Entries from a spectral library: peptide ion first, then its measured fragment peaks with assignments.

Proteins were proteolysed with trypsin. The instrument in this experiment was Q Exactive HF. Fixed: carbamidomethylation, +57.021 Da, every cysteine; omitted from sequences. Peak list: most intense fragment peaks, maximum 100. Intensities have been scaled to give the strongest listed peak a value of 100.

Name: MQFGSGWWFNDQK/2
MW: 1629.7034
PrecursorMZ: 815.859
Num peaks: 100
120.08 62 imm(F)
129.07 7
129.10 36 y1-18
130.06 9
130.09 17 y1-17
133.04 4
136.08 49
143.12 8
147.11 29 y1
149.07 87
155.08 9
157.13 9
159.08 8
159.09 40 imm(W)
169.13 9
171.11 4
173.13 10
175.12 19
183.11 8
183.15 4
185.13 7
185.16 8
187.07 11
187.09 4
187.14 4
197.13 8
199.18 13
200.14 12
201.12 17
205.10 7 int. FG
212.10 14
213.09 4
215.14 9
227.10 5
227.17 5
228.13 11
229.12 5
230.11 13
232.11 8 a2
235.11 4
240.13 9
243.08 47 b2-17
243.13 4
244.09 4
257.16 17 y2-18
258.14 35 y2-17
259.11 9
260.11 100 b2
262.12 4 int. FN
275.17 24 y2
276.13 7 int. QF
287.14 4
288.12 7
294.18 4
299.06 7
299.17 5
331.14 8
334.15 8 int. WF
348.16 9
355.16 10
360.16 8
373.17 9 y3-17
377.14 4 int. FND
390.20 18 y3
407.17 8 b3
430.19 8 int. GWW
433.21 15
442.17 10
470.18 5
487.21 11 y4-17
504.24 42 y4
507.23 12
535.23 5
546.30 10
563.23 10 int. WFND
592.25 5
634.28 9 y5-17
651.31 53 y5
652.30 13
659.38 7
703.29 7
721.30 4
723.36 8
772.46 11
803.36 4
820.36 5 y6-17
837.38 43 y6
851.46 12
852.44 4
885.55 7
907.46 8
1000.58 19
1001.57 11
1023.45 9 y7
1080.48 15 y8
1113.66 8
1167.52 10 y9
1214.71 10
1224.55 25 y10
1371.60 16 y11
ID confidence: very high

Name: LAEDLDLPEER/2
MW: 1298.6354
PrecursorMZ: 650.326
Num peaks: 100
91.05 4
101.07 23
102.06 8 imm(E)
104.05 11
110.07 20
115.09 2
120.08 38
126.09 6
129.07 5
129.10 26
130.09 12
133.04 7
136.08 100
143.12 14
145.10 4
147.08 5
147.11 24
155.08 4
157.10 4
157.13 22 a2
158.09 5 y1-17
159.08 2
171.08 4
171.11 9
173.09 5
173.13 2
175.12 20 y1
182.13 5
183.11 7
185.09 4
185.13 15 b2
185.16 10
186.09 5
187.11 2
187.14 2
199.18 6
200.14 8
201.09 4
201.12 8
204.13 2
209.14 2
212.10 4
213.16 6
214.12 2
215.14 5
217.08 2
219.15 4
226.08 2
226.12 5
228.13 10
229.12 7
230.08 4
230.11 5
233.09 2
233.13 2
235.14 40
242.15 4
243.13 6
244.16 6
246.09 5
246.18 6
249.12 2
249.16 7
253.09 6
258.11 5
261.12 4
263.14 7
267.15 6
277.15 2
299.14 2
304.16 7 y2
339.16 4
341.22 3
344.15 5
361.20 2
373.21 4
482.27 6
503.29 5
513.23 2 y4-17
530.26 11 y4
575.34 2
590.28 7
602.36 5
643.34 13 y5
680.32 7
716.38 4
737.35 4
758.37 8 y6
835.44 7
840.39 4
842.43 2
843.46 2
853.41 2
871.44 5 y7
923.48 2
930.50 4
986.47 6 y8
996.48 6 b9
1037.51 7
1071.53 5
ID confidence: very high

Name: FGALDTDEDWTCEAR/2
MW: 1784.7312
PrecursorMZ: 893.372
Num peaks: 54
129.10 33
130.09 6
131.12 10
136.08 12
147.11 7
157.13 10 int. AL-28
175.12 13 y1
177.10 13 a2
183.15 6
185.13 7 int. AL
185.16 7
200.10 11
205.10 100 b2
210.88 43
211.14 7
213.16 7
225.12 10
231.11 8
242.15 39 int. GAL
246.15 10 y2
257.12 9
270.18 14
271.14 8
276.13 98 b3
311.13 10
354.18 7
357.18 7 int. GALD
361.22 13
369.25 7
375.20 8 y3
382.17 10
435.23 7
443.14 7
494.28 6
512.28 7
535.23 14 y4
636.28 34 y5
822.35 72 y6
937.37 38 y7
1013.48 10
1066.43 47 y8
1159.62 51
1160.62 66
1181.45 37 y9
1273.68 8
1282.51 62 y10
1283.49 22
1287.64 12
1344.74 23
1379.50 11 y11-18
1397.52 89 y11
1415.75 11
1510.58 7
1810.32 6
ID confidence: very high

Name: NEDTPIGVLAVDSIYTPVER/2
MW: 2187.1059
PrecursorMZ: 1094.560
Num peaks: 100
159.09 13
169.10 4
169.13 8 int. PV-28
173.13 14 int. SI-28
175.12 39 y1
183.15 32 int. PI-28
197.13 6 int. PV
199.07 7 int. DT-18
199.11 3 int. TP
201.12 25 int. SI
210.86 11
211.14 20 int. PI
216.10 19 a2
217.08 24 int. DT
226.08 12 b2-18
227.07 8 b2-17
228.13 3
244.09 43 b2
265.12 3 int. YT
268.17 32 int. PIG
270.18 7 int. IGV
293.11 10
294.18 3
296.12 4 int. DTP-18
300.19 8
304.16 6 y2
305.18 3
310.10 4
314.13 3 int. DTP
325.19 3
326.17 3 int. PVE
328.11 7 int. EDT-18
339.24 31
341.11 8 b3-18
341.22 9 int. GVLA
342.09 7 b3-17
346.12 3 int. EDT
356.11 12
359.12 27 b3
367.23 31 int. PIGV
369.21 3 int. TPIG
376.22 7
389.25 7
442.15 11 b4-18
443.14 9 b4-17
447.25 7
450.27 3
452.32 7
456.17 3
460.17 37 b4
480.32 13 int. PIGVL
483.26 18 y4-17
500.28 71 y4
539.21 9 b5-18
551.35 14 int. PIGVLA
557.22 6 b5
557.30 4
583.31 3
601.33 27 y5
610.32 3
650.42 3
692.29 3
709.32 6 b7-18
710.29 6 b7-17
727.33 3 b7
758.44 13
764.39 39 y6
781.36 3
791.35 3
798.39 3
808.38 9 b8-18
809.37 7 b8-17
826.38 12
865.47 3
872.48 8
877.47 14 y7
933.48 10
939.47 3 b9
964.51 89 y8
1001.52 6
1004.52 6
1075.55 10
1079.53 68 y9
1148.59 15
1178.61 51 y10
1232.62 3 y11-17
1244.68 4
1249.64 76 y11
1304.64 9
1362.72 100 y12
1363.36 3
1419.64 11
1461.80 22 y13
1474.78 3
1518.82 66 y14
1532.74 9
1589.78 7
1631.90 11 y15
1632.88 9
1728.95 61 y16
ID confidence: very high